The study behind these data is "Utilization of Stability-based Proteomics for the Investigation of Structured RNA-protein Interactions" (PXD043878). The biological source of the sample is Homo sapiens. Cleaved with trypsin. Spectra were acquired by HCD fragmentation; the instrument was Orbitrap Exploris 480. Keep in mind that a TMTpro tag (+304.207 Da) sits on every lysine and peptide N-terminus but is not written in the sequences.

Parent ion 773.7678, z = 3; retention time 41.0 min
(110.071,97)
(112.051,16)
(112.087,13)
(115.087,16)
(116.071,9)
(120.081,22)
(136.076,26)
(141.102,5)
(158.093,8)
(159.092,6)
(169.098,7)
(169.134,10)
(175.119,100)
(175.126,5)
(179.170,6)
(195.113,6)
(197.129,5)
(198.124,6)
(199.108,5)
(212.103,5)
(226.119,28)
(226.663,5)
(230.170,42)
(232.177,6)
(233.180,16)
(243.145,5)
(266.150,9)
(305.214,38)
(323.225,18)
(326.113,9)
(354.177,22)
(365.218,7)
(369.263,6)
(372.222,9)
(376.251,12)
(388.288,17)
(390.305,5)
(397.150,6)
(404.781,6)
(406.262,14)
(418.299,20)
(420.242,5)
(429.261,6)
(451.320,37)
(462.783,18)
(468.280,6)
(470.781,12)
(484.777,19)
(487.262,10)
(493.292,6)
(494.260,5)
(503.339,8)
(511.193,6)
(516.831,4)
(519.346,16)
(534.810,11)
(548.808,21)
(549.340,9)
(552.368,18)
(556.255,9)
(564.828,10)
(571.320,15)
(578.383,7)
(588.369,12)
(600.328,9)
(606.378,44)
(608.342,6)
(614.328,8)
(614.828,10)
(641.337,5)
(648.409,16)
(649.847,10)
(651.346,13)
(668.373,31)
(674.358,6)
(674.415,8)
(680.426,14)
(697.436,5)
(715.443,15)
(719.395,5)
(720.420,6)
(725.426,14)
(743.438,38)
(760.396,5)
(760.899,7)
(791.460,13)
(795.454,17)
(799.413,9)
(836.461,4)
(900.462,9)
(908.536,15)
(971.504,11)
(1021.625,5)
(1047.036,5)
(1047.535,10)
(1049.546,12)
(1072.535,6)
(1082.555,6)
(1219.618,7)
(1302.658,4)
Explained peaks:
imm H: 110.071
b3: 606.378
b4: 743.438
cleaved tag: 305.214
y1: 451.320
PQQ internal: 354.177
b7(2+): 548.808
b6(2+): 484.777
y2: 552.368
y4: 795.454
b2: 519.346
a4: 715.443
y5: 908.536
y3: 680.426
b1: 406.262
b4-H2O: 725.426
b3-H2O: 588.369
b9(2+): 649.847
b8(2+) isotope: 614.828
PQQMA internal: 556.255
b4(2+): 372.222
b8(2+): 614.328
a3: 578.383
y6: 1021.625
b9-NH3(2+): 641.337
First choice: TLSHPQQMALLDQTK
Est. probability: 0.99
Molecular formula: C89[13C]14H173N23[15N]4O30S | Share of listed intensity explained: 38% | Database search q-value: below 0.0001 | Protein: Talin-1 (TLN1, Q9Y490) | Location: 1752-1766 | Neutral mass: 2318.282 Da | Residues whose order the peaks leave open: P5-Q6